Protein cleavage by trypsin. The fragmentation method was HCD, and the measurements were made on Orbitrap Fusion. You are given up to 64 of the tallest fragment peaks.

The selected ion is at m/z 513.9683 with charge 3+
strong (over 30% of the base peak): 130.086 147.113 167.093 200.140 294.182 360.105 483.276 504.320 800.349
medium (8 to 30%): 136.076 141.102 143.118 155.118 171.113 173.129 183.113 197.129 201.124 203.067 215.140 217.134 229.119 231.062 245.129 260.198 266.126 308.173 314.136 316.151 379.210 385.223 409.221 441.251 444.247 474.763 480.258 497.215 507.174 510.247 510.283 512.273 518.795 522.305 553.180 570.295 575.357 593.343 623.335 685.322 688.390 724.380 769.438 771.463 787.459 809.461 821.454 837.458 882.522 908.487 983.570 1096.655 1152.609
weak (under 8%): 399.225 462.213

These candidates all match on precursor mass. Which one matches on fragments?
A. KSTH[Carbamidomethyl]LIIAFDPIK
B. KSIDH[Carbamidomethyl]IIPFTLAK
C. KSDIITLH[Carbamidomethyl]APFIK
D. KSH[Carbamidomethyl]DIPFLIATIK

C = KSDIITLH[Carbamidomethyl]APFIK.

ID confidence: 0.90
Interpreted peaks: y1 +K (147.11), y2 +I (260.20), y4 +PF (504.32), y5 +A (575.36), y6 +H[Carbamidomethyl] (769.44), y6++ (385.22), y7 +L (882.52), y8 +T (983.57), y9 +I (1096.66), b4 (444.25), b7 +ITL (771.46), b8++ +H[Carbamidomethyl] (483.28), b9++ +A (518.80), y1-NH3 (130.09), b3-NH3 (314.14), b8-NH3++ (474.76), b9-NH3++ (510.28), b12-H2O++ (688.39), internal SDI (316.15), internal LH[Carbamidomethyl]A (379.21), internal TLH[Carbamidomethyl] (409.22), internal TLH[Carbamidomethyl]A (480.26), internal H[Carbamidomethyl]APF (510.25), internal ITLH[Carbamidomethyl] (522.31)